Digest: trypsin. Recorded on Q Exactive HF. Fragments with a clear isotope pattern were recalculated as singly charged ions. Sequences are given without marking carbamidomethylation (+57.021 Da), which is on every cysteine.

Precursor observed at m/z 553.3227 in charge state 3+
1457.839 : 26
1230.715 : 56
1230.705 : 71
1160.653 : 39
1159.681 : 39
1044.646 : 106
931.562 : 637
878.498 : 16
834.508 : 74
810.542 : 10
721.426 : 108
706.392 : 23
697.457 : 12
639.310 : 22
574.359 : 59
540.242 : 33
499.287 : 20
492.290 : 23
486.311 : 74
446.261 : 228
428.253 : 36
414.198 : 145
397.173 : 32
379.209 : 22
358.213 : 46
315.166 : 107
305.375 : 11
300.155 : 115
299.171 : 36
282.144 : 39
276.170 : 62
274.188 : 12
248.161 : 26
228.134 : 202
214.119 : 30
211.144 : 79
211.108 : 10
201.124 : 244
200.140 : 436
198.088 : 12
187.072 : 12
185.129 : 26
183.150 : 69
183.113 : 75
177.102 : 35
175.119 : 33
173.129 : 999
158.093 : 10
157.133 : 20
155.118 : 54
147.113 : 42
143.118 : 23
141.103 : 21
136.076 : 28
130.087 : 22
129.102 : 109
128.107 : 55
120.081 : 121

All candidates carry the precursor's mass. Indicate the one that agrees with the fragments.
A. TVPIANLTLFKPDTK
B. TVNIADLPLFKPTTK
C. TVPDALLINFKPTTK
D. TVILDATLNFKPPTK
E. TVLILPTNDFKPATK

B fits best. Count the b and y ions that match: 4 for A, 15 for B, 7 for C, 4 for D and 4 for E.

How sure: 0.99
Assignments: 120.08 imm F, 129.10 y1-H2O, 130.09 y1-NH3, 147.11 y1, 157.13 internal IA-CO, 173.13 a2, 183.11 b2-H2O, 183.15 internal LP-CO, 185.13 internal IA, 187.07 internal AD, 200.14 internal NI-CO, 201.12 b2, 211.14 internal LP, 214.12 internal VN, 228.13 internal NI, 248.16 y2, 276.17 internal FK, 299.17 internal NIA, 300.16 internal IAD, 315.17 b3, 358.21 internal PLF, 414.20 internal NIAD, 428.25 b4, 446.26 y4, 486.31 internal PLFK, 499.29 b5, 574.36 y5, 721.43 y6, 834.51 y7, 931.56 y8, 1044.65 y9, 1159.68 y10, 1230.71 y11, 1457.84 y13